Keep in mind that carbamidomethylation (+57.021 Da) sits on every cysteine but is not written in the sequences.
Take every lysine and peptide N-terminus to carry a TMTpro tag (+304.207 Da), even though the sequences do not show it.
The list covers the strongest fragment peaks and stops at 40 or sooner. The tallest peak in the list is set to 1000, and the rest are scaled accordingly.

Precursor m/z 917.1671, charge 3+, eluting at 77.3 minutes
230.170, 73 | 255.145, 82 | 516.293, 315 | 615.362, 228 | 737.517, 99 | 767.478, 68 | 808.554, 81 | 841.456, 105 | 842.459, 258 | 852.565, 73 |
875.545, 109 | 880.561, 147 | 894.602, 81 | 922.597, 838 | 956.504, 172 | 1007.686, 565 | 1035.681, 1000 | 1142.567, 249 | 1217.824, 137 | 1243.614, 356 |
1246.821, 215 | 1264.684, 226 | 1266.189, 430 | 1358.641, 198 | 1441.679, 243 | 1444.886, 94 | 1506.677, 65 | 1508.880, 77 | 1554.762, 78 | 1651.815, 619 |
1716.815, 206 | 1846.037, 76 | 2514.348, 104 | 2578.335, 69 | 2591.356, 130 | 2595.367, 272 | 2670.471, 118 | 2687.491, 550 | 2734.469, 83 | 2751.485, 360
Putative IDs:
1. KANIPIM(+15.99)DTGENPEVPFPR (strong, 90%)
Elemental formula: C110[13C]14H199N27[15N]4O36S; Monoisotopic mass: 2748.4766 Da; Protein match: V-type proton ATPase 116 kDa subunit a 1 (Atp6v0a1, P25286); Location: 74-92; Observed mass: 2748.479 Da; Order taken from the database: P5-N12, P13-E14, P16-R19
Annotated peaks:
y4+: 516.293
y5+: 615.362
y7+: 841.456
b1+: 737.517
b2+: 808.554
b3+: 922.597
b4+: 1035.681
y2-NH3+: 255.145
a3+: 894.602
a4+: 1007.686

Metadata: The sample was taken from Rattus norvegicus. Sample conditions: material: hippocampus; time: young adult (8 weeks old at start); tmt mix: ethanol gavage and water gavage rats; fraction: 6. Digestion enzyme: trypsin. Tandem mass spectra were obtained on Q Exactive HF.